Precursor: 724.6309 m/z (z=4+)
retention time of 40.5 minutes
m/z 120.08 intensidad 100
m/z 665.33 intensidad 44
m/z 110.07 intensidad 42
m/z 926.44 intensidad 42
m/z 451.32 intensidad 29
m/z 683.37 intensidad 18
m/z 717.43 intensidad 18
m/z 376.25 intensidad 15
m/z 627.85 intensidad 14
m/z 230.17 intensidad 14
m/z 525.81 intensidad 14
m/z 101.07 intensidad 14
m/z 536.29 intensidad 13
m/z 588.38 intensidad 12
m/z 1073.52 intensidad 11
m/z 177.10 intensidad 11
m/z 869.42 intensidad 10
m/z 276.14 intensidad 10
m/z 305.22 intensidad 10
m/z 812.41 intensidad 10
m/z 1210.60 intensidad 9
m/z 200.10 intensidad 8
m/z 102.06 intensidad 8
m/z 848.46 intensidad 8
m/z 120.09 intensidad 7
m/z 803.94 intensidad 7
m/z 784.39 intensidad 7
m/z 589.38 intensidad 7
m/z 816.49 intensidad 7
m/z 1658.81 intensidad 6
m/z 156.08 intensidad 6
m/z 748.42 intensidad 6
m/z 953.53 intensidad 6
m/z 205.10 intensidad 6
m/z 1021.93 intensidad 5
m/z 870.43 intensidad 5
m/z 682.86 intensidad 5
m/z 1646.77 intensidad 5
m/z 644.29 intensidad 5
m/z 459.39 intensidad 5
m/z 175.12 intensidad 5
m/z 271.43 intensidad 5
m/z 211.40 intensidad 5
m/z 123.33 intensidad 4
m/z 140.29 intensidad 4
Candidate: (tmtpro)-AC(cam)EFGGFQAQIQFGPHVEHK(tmtpro), probability 99%
PTMs: a TMTpro tag on the N-terminus, carbamidomethylation on C2 and a TMTpro tag on K20; Chemical formula: C119[13C]14H197N31[15N]4O35S; Calculated monoisotopic mass: 2894.4783 Da; Error: +5.6 ppm; Share of listed intensity explained: 75%; Bonds covered: 13 of 19; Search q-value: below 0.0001; From protein: Talin-2 (Tln2, Q71LX4); Residues: 237-256; Protein's organism: Mus musculus; Precursor neutral mass: 2894.494 Da; Order taken from the database: F4-G5, Q8-Q10, I11-Q12, F13-G14, P15-H16
Peak identities: 101.07 (immonium Q); 102.06 (immonium E); 110.07 (immonium H); 120.08 (immonium F); 200.10 (QA internal); 276.14 (FQ internal); 305.22 (whole tag); 376.25 (b1); 451.32 (y1); 525.81 (y6^2); 536.29 (b2); 588.38 (y2); 627.85 (y8^2); 665.33 (b3); 683.37 (y9-NH3^2); 717.43 (y3); 748.42 (y10^2); 803.94 (y11-NH3^2); 816.49 (y4); 869.42 (b5); 926.44 (b6); 1073.52 (b7)

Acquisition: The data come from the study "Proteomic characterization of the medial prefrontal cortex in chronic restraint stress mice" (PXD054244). The specimen is from Mus musculus. Digestion: trypsin. MS instrument: Orbitrap Fusion Lumos.